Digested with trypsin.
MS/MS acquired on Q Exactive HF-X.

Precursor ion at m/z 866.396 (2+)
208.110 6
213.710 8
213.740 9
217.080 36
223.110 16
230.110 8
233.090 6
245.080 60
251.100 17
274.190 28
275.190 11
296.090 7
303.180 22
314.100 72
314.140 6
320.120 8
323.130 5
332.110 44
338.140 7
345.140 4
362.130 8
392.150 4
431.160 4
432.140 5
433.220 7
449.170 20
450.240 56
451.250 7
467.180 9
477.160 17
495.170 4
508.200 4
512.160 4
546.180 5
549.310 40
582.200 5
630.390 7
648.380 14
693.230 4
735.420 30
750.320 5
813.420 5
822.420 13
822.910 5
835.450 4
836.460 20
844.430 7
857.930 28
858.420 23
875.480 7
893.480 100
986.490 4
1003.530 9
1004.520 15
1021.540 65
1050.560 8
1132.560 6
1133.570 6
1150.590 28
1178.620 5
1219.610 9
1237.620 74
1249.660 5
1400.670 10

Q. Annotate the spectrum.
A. 303.180 is y2 +QR, 450.240 is y3 +F, 549.310 is y4 +V, 648.380 is y5 +V, 735.420 is y6 +S, 836.460 is y7 +T, 893.480 is y8 +G, 1021.540 is y9 +Q, 1150.590 is y10 +E, 1237.620 is y11 +S, 1400.670 is y12 +Y, 245.080 is b2 +DE, 332.110 is b3 +S, 495.170 is b4 +Y, 582.200 is b5 +S, 433.220 is y3-NH3, 875.480 is y8-H2O, 1003.530 is y9-H2O, 1004.520 is y9-NH3, 1132.560 is y10-H2O, 1133.570 is y10-NH3, 1219.610 is y11-H2O, 314.100 is b3-H2O, 477.160 is b4-H2O, 693.230 is b6-H2O, 217.080 is a2, 233.090 is int SY-H2O, 251.100 is int SY, 345.140 is int SEQ, 508.200 is int YSEQ

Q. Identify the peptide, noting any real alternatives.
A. DESYSEQGTSVVFQR
Confidence: very strong

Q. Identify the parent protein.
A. Regulator of microtubule dynamics protein 2 (Rmdn2, Q498D5), residues 56 to 70.

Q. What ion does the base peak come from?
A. The annotation at m/z 893.480 is y8, which stands for the last 8 residues (GTSVVFQR), charge 1+.

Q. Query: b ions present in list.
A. b2, b3, b4 and b5.

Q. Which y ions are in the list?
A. y2, y3, y4, y5, y6, y7, y8, y9, y10, y11 and y12.